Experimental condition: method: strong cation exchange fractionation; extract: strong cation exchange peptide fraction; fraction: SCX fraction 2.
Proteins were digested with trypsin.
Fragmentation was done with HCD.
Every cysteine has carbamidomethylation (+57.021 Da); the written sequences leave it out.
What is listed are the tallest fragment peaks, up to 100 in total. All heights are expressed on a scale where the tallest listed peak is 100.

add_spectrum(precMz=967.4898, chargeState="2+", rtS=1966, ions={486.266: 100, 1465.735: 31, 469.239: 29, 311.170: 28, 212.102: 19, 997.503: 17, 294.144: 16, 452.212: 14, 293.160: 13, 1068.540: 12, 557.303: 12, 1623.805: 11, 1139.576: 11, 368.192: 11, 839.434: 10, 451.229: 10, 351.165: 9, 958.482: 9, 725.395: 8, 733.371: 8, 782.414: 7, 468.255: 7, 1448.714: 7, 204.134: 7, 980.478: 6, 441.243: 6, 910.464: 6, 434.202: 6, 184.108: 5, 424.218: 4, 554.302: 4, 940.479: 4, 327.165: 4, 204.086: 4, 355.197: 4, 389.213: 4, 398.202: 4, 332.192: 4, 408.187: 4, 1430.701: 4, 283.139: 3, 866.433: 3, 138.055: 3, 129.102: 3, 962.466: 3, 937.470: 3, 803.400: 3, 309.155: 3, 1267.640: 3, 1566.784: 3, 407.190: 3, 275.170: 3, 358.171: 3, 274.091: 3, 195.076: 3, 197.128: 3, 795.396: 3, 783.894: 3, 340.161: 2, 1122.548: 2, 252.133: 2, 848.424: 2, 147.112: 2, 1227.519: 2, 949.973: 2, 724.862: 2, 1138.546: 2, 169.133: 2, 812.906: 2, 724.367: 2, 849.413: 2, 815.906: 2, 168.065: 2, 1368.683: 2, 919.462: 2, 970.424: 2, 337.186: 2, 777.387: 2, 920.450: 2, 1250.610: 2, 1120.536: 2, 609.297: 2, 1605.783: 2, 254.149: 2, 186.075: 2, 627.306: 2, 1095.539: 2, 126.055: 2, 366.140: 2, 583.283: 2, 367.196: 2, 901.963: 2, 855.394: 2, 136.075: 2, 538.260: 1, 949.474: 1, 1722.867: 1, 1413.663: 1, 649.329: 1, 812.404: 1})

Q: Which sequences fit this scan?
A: NPVGTPTQAAGTGGPAAPGGAGK
Confidence: 99%

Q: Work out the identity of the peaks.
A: 147.112 -> y1, 204.134 -> y2, 275.170 -> y3, 332.192 -> y4, 389.213 -> y5, 486.266 -> y6, 557.303 -> y7, 725.395 -> y9, 782.414 -> y10, 839.434 -> y11, 940.479 -> y12, 997.503 -> y13, 1068.540 -> y14, 1139.576 -> y15, 1267.640 -> y16, 1368.683 -> y17, 1465.735 -> y18, 733.371 -> y18^2+, 1566.784 -> y19, 783.894 -> y19^2+, 1623.805 -> y20, 812.404 -> y20^2+, 1722.867 -> y21, 910.464 -> y22^2+, 212.102 -> b2, 311.170 -> b3, 368.192 -> b4, 469.239 -> b5, 795.396 -> b8, 866.433 -> b9, 937.470 -> b10, 1095.539 -> b12, 1448.714 -> b17, 129.102 -> y1-H2O, 980.478 -> y13-NH3, 1122.548 -> y15-NH3, 1250.610 -> y16-NH3, 724.367 -> y18-H2O^2+, 724.862 -> y18-NH3^2+, 1605.783 -> y20-H2O, 803.400 -> y20-H2O^2+, 195.076 -> b2-NH3, 293.160 -> b3-H2O, 294.144 -> b3-NH3, 351.165 -> b4-NH3, 451.229 -> b5-H2O, 452.212 -> b5-NH3, 649.329 -> b7-H2O, 777.387 -> b8-H2O, 848.424 -> b9-H2O, 849.413 -> b9-NH3, 919.462 -> b10-H2O, 920.450 -> b10-NH3, 1430.701 -> b17-H2O, 184.108 -> a2, 441.243 -> a5, 958.482 -> precursor-H2O^2+, 169.133 -> int(PV-CO), 197.128 -> int(PV), 254.149 -> int(PVG), 283.139 -> int(GGPA), 309.155 -> int(PTQ-H2O), 327.165 -> int(PTQ), 337.186 -> int(PAAP), 340.161 -> int(PGGAG), 355.197 -> int(PVGT), 398.202 -> int(PTQA), 812.906 -> y20^2+ isotope

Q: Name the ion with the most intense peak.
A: m/z 486.266 is identified as y6, representing the last 6 residues (PGGAGK), charge 1+.